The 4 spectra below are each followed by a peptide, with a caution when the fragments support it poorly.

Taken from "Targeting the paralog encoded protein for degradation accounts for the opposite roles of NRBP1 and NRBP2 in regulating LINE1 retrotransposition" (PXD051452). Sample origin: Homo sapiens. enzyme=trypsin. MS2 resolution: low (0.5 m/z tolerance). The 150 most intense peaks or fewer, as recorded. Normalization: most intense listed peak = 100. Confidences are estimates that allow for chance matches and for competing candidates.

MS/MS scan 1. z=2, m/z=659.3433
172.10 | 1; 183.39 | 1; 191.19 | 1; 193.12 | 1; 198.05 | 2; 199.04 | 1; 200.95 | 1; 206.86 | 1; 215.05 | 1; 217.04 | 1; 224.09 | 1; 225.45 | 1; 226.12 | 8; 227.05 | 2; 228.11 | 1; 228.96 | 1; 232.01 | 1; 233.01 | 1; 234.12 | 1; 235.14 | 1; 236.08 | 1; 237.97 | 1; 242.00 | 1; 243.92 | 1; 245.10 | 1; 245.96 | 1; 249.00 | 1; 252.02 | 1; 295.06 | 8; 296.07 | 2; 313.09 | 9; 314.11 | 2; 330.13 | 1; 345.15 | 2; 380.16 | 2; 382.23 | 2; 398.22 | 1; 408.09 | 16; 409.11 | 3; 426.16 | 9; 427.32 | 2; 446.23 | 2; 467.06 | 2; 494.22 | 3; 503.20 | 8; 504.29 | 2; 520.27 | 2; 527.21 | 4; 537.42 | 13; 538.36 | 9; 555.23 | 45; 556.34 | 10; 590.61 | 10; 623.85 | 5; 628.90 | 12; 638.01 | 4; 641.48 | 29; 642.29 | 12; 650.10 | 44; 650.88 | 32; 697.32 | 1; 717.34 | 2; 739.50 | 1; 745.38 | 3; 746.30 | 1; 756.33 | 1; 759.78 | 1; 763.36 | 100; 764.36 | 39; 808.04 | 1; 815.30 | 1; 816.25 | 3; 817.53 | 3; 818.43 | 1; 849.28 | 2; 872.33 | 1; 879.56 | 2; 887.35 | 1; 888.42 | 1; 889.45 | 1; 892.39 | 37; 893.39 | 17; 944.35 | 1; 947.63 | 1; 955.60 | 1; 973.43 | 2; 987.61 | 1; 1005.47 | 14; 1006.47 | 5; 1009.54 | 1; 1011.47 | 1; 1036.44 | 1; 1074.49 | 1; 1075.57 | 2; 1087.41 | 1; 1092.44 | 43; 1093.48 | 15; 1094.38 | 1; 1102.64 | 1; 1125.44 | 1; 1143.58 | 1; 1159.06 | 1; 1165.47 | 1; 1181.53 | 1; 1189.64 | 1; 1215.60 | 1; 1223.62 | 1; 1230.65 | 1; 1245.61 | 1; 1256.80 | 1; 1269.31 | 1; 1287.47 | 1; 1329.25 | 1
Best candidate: unassigned
Neutral mass: 1316.672 Da

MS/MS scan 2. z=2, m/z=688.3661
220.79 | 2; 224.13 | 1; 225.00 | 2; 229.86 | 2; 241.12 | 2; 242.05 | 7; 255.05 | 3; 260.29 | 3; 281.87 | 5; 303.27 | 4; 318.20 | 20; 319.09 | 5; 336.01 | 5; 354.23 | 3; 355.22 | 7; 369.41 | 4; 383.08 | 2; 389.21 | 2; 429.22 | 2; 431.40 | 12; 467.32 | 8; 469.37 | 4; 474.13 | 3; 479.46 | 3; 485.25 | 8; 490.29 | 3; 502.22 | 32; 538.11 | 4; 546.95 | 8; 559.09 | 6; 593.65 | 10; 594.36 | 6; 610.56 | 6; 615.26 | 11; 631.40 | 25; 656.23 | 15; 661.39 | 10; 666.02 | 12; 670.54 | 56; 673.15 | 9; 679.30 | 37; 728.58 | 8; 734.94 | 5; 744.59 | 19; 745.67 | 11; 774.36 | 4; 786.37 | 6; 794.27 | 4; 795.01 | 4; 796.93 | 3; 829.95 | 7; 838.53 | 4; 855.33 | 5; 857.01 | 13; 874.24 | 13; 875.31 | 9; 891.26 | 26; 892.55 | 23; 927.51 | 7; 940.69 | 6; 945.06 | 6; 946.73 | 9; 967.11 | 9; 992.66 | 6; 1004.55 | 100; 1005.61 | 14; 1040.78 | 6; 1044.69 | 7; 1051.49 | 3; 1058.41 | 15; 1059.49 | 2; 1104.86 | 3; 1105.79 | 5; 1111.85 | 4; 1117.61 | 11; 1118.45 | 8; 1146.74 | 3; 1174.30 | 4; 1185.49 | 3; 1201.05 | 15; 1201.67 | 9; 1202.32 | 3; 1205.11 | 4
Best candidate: GNSIIM(ox)LEALE(me)R (0.90)
Modifications: oxidation on M6 and methylation on E11
Monoisotopic mass: 1374.7177 Da
Bond coverage: 9 of 11
Neutral mass: 1374.718 Da
Peak labels:
241.12	b3-H2O
242.05	b3-NH3
318.20	y2
354.23	b4-H2O
355.22	b4-NH3
431.40	y3
467.32	b5-H2O
485.25	b5
502.22	y4
615.26	b6-NH3
631.40	y5
679.30	precursor-H2O^2
744.59	y6
745.67	y6 M+1
891.26	y7
927.51	b9-H2O
1004.55	y8
1005.61	y8 M+1
1058.41	b10
1059.49	b10 M+1
1117.61	y9
1118.45	y9 M+1
1201.67	b11

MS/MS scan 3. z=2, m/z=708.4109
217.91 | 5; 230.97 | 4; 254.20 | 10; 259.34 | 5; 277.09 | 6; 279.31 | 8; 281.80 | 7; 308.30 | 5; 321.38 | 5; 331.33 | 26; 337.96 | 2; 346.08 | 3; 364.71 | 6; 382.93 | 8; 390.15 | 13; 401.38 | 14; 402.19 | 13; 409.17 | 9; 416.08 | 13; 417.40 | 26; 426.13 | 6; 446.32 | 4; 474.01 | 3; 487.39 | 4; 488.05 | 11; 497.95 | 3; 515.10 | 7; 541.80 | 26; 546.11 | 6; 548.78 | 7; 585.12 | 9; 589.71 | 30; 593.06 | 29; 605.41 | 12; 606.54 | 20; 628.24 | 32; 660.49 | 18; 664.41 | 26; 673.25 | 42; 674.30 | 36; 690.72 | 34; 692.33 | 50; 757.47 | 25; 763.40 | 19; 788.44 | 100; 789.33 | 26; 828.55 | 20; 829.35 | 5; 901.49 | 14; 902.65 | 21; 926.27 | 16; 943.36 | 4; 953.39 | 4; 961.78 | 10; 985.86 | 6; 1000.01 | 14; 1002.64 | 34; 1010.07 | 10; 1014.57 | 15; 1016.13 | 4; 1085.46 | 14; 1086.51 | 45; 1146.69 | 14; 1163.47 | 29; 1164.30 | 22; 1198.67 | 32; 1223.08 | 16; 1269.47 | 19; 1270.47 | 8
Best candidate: (+26)-LLYVLEADAAIAK (0.90)
Modifications: an acetaldehyde adduct on the N-terminus
Monoisotopic mass: 1414.8072 Da
Bond coverage: 11 of 12
From protein: Periplakin (PPL, O60437)
Protein's organism: Homo sapiens
Neutral mass: 1414.807 Da
Peak labels:
217.91	y2
321.38	y7-H2O^2
331.33	y3
416.08	b3
487.39	a4
628.24	b5
757.47	b6
788.44	y8
789.33	y8 M+1
828.55	b7
901.49	y9
943.36	b8
1014.57	b9
1085.46	b10
1146.69	y11-NH3
1163.47	y11
1164.30	y11 M+1
1198.67	b11
1269.47	b12
1270.47	b12 M+1

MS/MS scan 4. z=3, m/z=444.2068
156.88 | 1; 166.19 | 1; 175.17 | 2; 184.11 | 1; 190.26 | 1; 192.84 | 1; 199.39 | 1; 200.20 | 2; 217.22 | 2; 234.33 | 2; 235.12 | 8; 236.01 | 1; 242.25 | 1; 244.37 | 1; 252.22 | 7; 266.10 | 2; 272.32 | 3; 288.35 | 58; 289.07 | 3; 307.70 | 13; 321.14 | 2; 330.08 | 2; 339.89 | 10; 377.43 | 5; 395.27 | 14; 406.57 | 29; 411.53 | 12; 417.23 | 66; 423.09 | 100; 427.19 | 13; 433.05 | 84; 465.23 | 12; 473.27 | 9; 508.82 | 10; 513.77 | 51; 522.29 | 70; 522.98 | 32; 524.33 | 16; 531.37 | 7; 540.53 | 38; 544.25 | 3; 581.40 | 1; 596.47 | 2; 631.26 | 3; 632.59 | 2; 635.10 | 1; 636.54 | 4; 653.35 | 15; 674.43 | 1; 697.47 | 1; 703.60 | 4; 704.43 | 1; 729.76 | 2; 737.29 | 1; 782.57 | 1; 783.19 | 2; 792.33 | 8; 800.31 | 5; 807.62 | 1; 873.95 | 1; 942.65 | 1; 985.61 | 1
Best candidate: NHE(me)EEM(ox)KDLR (0.80); else NHEE(me)EM(ox)KDLR (0.05)
The site of the modification is ambiguous.
From protein: Keratin, type I cytoskeletal 10 (KRT10, P13645)
Protein's organism: Homo sapiens
Neutral mass: 1329.599 Da
Peak labels (best match):
234.33	b2-H2O
235.12	b2-NH3
252.22	b2
288.35	y2
339.89	y5^2
395.27	b3
406.57	y9^3
522.29	b8^2
524.33	b4
540.53	y8^2
653.35	b5
800.31	b6